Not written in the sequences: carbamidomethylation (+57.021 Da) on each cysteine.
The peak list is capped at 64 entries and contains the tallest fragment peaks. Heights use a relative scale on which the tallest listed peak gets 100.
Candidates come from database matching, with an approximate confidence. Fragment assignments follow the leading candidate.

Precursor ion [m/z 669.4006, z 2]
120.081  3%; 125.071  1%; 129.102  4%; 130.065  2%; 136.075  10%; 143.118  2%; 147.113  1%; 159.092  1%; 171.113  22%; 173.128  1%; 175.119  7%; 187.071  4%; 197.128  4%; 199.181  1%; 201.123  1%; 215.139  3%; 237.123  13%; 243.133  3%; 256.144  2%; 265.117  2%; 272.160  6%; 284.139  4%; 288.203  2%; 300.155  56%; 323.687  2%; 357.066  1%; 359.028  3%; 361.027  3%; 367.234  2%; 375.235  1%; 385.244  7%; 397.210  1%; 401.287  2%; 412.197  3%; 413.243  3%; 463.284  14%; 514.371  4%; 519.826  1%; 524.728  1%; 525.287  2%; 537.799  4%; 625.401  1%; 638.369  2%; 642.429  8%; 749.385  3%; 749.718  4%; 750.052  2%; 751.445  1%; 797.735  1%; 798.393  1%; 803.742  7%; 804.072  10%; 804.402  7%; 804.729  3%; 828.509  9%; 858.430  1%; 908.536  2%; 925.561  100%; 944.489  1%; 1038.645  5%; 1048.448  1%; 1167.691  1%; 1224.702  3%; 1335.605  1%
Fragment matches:
  175.119 y(1)
  288.203 y(2)
  401.287 y(3)
  514.371 y(4)
  642.429 y(5)
  828.509 y(6)
  925.561 y(7)
  463.284 y(7)^2+
  1038.645 y(8)
  519.826 y(8)^2+
  1167.691 y(9)
  1224.702 y(10)
  171.113 b(2)
  300.155 b(3)
  413.243 b(4)
  625.401 y(5)-17
  908.536 y(7)-17
  143.118 a(2)
  272.160 a(3)
  385.244 a(4)
  187.071 internal GE
  215.139 internal EI-28
  243.133 internal EI
  256.144 internal PW-28
  284.139 internal PW
  397.210 internal GEIP
  412.197 internal PWQ
  638.369 internal PWQLL
  751.445 internal PWQLLI
  159.092 imm. W
Call: LGEIPWQLLIR (0.99)
Mods: none | Formula: C64H104N16O15 | Bond coverage: 10 of 10 | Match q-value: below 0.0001 | Observed mass: 1336.787 Da | Order not fixed by the main ion series: none

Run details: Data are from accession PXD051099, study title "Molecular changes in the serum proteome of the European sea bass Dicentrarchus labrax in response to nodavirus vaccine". This sample is of Dicentrarchus labrax origin. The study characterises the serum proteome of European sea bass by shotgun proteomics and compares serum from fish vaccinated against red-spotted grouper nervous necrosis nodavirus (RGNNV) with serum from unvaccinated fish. The sample: material: blood serum. The digest was prepared with trypsin. Tandem mass spectra were obtained on Orbitrap Exploris 480.